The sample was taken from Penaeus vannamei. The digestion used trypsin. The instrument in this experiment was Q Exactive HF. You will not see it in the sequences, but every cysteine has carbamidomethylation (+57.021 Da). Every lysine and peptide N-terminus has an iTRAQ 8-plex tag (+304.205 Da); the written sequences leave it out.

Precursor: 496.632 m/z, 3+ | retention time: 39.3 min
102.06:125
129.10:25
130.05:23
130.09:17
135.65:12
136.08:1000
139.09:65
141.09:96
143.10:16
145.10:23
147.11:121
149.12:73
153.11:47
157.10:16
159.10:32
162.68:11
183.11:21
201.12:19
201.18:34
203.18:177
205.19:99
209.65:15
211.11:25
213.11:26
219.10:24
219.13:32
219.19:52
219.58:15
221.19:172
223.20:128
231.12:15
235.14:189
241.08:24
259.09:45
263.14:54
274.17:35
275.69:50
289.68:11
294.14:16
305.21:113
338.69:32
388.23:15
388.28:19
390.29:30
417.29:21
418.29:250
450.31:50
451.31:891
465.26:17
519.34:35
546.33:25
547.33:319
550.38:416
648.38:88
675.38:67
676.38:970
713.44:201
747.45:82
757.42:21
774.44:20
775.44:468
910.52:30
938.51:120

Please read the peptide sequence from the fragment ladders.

In neutral form, the 3+ precursor at m/z 496.632 has a mass of 1486.874 Da.

The y series goes from the C-terminus, and its starting value is water plus a proton (19.018):
y1 451.31: +432.29 = K(+304.21)
y2 550.38: +99.07 = V
y3 713.44: +163.06 = Y
Delta mass, final y ion to intact peptide (MH+): 774.44 = a gap that this step does not resolve

The b series is read from the N-terminus and starts from a proton (1.007):
b1 418.29: +417.28 = L/I with the terminal +304.21
b2 547.33: +129.04 = E
b3 676.38: +129.05 = E
b4 775.44: +99.06 = V
b5 938.51: +163.07 = Y
MH+ - H2O - last b ion: 531.36 = tentatively K(+304.21) + V, order unknown

Sequence matched: LEEVYVK (theoretical mass 1486.886 Da). Telling L from I takes more than these masses.

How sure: 99%
Interpreted peaks: imm(E) 102.06; imm(Y) 136.08; internal-EE 259.09; y2^2+ 275.69; a1 390.29; b1 418.29; y1 451.31; a2 519.34; b2 547.33; y2 550.38; a3 648.38; b3 676.38; y3 713.44; a4 747.45; b4-H2O 757.42; b4 775.44; b5 938.51